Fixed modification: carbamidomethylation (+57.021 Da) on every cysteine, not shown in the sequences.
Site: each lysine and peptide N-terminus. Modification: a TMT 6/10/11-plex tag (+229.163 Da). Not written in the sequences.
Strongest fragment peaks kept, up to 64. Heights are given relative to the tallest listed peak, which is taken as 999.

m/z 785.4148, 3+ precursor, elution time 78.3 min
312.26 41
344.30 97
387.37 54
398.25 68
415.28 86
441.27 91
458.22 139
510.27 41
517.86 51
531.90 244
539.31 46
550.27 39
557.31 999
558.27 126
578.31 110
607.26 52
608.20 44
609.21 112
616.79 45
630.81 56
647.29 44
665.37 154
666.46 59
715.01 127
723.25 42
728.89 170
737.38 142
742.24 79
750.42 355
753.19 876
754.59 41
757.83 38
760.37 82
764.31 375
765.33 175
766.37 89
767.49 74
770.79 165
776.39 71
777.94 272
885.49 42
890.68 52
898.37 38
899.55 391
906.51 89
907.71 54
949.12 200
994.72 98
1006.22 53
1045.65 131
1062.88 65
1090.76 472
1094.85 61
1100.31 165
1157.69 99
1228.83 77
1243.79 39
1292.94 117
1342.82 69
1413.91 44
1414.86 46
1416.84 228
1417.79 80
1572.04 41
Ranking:
#1 NAYSIQRPTPVDPEVPADR [99%]
Formula: C100[13C]4H165N28[15N]O33
Calculated monoisotopic mass: 2353.2229 Da
Precursor mass error: -0.1 ppm
Matched intensity: 50%
Cleavages seen: 11 of 18
Species: Paratrimastix pyriformis
Neutral mass: 2353.223 Da
Residues whose order the peaks leave open: I5-Q6, P8-T9, P10-V11, D12-E14, P16-D18
Assigned peaks:
m/z 344.30: b1+
m/z 387.37: a2+
m/z 398.25: b2-NH3+
m/z 415.28: b2+
m/z 441.27: y4-NH3+
m/z 458.22: y4+
m/z 531.90: b7++
m/z 550.27: a3+
m/z 557.31: y5+
m/z 558.27: y5+ iso1
m/z 578.31: b3+
m/z 630.81: b9++
m/z 665.37: b4+
m/z 666.46: b4+ iso1
m/z 728.89: b11++
m/z 750.42: a5+
m/z 760.37: b5-H2O+
m/z 898.37: y8+
m/z 899.55: b14++
m/z 906.51: b6+
m/z 907.71: b6+ iso1
m/z 949.12: b15++
m/z 1006.22: y18++
m/z 1045.65: b7-NH3+
m/z 1090.76: b18++

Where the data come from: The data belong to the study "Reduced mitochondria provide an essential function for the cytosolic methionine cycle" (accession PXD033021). Organism of origin: Paratrimastix pyriformis. Conditions of this sample: material: cells; tmt channels: differential centrifugation subcellular fractions (LOPIT). Protease for the digest: trypsin. The instrument was Orbitrap Fusion, and the fragmentation method was CID. MS2 resolution: low (0.5 m/z tolerance).